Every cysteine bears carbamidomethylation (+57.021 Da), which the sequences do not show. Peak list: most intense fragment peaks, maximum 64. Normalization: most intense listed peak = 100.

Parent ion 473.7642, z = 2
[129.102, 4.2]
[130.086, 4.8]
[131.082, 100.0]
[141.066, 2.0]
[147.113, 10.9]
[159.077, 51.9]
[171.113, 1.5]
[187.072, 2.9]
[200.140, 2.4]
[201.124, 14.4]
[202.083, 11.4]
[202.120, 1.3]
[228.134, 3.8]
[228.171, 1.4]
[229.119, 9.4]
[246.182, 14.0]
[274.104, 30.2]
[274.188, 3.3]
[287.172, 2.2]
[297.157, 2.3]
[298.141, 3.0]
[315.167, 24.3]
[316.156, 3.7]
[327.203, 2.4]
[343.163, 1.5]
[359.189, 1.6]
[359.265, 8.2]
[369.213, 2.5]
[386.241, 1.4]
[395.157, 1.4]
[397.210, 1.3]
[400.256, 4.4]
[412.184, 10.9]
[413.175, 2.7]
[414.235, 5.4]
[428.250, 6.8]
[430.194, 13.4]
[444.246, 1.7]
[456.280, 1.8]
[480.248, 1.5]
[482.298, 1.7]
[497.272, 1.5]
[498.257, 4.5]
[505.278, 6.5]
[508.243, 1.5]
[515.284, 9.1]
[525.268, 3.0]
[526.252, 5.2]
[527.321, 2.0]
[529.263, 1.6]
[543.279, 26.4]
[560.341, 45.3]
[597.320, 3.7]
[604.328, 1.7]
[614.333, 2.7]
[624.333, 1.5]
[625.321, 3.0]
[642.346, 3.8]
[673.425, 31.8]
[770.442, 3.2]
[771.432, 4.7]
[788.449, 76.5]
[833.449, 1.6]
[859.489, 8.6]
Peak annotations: 147.113 is y1+ +K; 246.182 is y2+ +V; 359.265 is y3+ +L; 560.341 is y5+ +SN; 673.425 is y6+ +L; 788.449 is y7+ +D; 859.489 is y8+ +A; 159.077 is b2+ +SA; 274.104 is b3+ +D; 129.102 is y1-H2O+; 130.086 is y1-NH3+; 228.171 is y2-H2O+; 456.280 is y4-NH3+; 770.442 is y7-H2O+; 771.432 is y7-NH3+; 141.066 is b2-H2O+; 131.082 is a2+; 187.072 is int AD; 200.140 is int NL-CO; 201.124 is int LS; 202.083 is int SN; 228.134 is int NL; 229.119 is int DL; 297.157 is int LSN-H2O; 315.167 is int LSN; 327.203 is int NLV; 414.235 is int SNLV; 428.250 is int LSNL; 430.194 is int DLSN
Best candidate: SADLSNLVK 99%
PTMs: none
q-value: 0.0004
From protein: Cytosol aminopeptidase (g.25466, A0A1B6F785)
Observed mass: 945.514 Da
Cleavage: one end was not made by the enzyme
Order taken from the database: S5-N6

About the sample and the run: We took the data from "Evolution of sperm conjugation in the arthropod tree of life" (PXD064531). Experimental condition: organism: Cuerna striata; material: spermatostyles (pooled from several males); extract: SDS-PAGE gel slice, in-gel tryptic digest; fraction: gel slice 2. Digestion protease: trypsin. MS used: Orbitrap Fusion Lumos.